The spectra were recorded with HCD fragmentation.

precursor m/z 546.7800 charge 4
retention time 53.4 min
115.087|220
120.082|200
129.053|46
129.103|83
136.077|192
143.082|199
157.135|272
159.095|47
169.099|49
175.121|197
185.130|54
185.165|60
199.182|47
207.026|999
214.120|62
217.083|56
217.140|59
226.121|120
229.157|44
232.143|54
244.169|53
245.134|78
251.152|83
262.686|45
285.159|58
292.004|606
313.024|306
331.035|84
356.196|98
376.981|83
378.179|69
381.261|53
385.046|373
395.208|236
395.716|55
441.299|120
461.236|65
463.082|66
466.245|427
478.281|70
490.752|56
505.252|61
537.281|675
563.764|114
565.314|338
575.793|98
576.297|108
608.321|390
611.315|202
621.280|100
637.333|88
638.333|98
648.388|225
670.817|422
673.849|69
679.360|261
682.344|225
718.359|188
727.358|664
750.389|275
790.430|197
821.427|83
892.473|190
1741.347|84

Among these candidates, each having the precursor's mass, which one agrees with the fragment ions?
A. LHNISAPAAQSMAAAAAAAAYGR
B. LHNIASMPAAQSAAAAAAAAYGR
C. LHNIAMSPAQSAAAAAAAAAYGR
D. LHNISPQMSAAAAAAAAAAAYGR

Candidate D: LHNISPQMSAAAAAAAAAAAYGR.

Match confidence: probable
Ion assignments: Y immonium at 136.077, y1 at 175.121, internal-AAA at 214.120, y2 at 232.143, b2 at 251.152, internal-AAAA at 285.159, y3-NH3 at 378.179, y3 at 395.208, b7^2 at 395.716, b8^2 at 461.236, y4 at 466.245, b4 at 478.281, y5 at 537.281, b5 at 565.314, b11^2 at 575.793, b11^2 M+1 at 576.297, y6 at 608.321, b12^2 at 611.315, y7 at 679.360, b14^2 at 682.344, y8 at 750.389, b7 at 790.430, y9 at 821.427, y10 at 892.473